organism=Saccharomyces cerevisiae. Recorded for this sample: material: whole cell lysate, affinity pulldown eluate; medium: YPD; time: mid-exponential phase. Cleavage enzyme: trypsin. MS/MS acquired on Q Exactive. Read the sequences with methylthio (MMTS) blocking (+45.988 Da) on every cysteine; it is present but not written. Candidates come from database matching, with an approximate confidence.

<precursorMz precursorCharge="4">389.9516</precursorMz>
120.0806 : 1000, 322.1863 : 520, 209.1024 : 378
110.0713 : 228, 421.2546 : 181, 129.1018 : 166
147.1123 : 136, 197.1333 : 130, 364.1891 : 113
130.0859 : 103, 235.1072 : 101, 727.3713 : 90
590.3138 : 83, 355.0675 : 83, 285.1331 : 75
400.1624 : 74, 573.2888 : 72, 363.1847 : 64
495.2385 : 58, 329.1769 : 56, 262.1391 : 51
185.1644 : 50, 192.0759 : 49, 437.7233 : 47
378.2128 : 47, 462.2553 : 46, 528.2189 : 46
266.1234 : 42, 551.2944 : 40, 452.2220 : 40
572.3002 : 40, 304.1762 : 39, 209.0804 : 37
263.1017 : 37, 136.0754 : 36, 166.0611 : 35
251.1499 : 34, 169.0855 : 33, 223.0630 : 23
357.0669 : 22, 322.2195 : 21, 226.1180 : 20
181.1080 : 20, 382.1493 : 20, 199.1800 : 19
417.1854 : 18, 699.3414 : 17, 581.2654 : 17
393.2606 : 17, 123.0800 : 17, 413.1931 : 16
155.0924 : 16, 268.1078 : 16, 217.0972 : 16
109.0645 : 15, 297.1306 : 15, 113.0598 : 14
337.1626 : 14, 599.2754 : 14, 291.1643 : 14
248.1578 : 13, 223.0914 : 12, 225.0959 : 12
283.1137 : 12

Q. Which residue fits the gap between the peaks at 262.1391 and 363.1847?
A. The residue matching the gap of 101.0456 is threonine (T), residue mass 101.0477.

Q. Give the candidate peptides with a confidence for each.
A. AHLVFDFHQVTDK - 0.99

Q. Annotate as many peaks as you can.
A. 147.1123 y1 | 262.1391 y2 | 363.1847 y3 | 462.2553 y4 | 590.3138 y5 | 727.3713 y6 | 364.1891 y6^2+ | 437.7233 y7^2+ | 495.2385 y8^2+ | 209.1024 b2 | 322.1863 b3 | 421.2546 b4 | 129.1018 y1-18 | 130.0859 y1-17 | 572.3002 y5-18 | 573.2888 y5-17 | 304.1762 b3-18 | 181.1080 a2 | 393.2606 a4 | 235.1072 internal-FD-28 | 251.1499 internal-HL | 263.1017 internal-FD | 266.1234 internal-HQ | 285.1331 internal-FH | 400.1624 internal-DFH | 413.1931 internal-FHQ | 528.2189 internal-DFHQ | 110.0713 H immonium | 120.0806 F immonium

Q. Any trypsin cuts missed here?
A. None were missed.

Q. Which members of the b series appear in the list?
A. b2, b3 and b4.

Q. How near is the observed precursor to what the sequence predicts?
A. The m/z should be 389.9519 in theory, so the error is -0.7 ppm.

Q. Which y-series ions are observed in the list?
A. y1, y2, y3, y4, y5, y6, y7 and y8.